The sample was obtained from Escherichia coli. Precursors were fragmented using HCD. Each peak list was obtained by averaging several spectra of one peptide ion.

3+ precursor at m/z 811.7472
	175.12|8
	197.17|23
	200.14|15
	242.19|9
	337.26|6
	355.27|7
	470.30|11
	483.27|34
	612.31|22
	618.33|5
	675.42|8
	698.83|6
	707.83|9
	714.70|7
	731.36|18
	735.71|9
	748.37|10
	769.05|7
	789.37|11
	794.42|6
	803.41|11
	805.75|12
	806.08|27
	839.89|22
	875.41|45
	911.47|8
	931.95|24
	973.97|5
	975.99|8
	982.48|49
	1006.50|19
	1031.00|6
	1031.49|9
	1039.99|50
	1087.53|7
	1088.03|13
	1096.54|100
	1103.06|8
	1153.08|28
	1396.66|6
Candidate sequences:
#1 KILDTLATYHEQHRDEPGPGR, 99%
Monoisotopic mass: 2432.2197 Da; Matched intensity: 80%; Bond coverage: 12 of 20; Source protein: Selenocysteine-specific elongation factor (selB, P14081); Organism: Escherichia coli; Residues whose order the peaks leave open: H10-D15, P17-G20
Labelled peaks:
175.12: y1
242.19: b2
337.26: b3-H2O
355.27: b3
470.30: b4
483.27: y5
612.31: y6
698.83: y12-H2O++
707.83: y12++
731.36: y19+++
769.05: y20+++
789.37: y13++
805.75: prec-H2O+++
806.08: prec-NH3+++
839.89: y14++
875.41: y15++
911.47: b15++
931.95: y16++
973.97: y17-NH3++
975.99: b16++
982.48: y17++
1039.99: y18++
1087.53: y19-H2O++
1088.03: y19-NH3++
1096.54: y19++
1153.08: y20++
1396.66: y12-H2O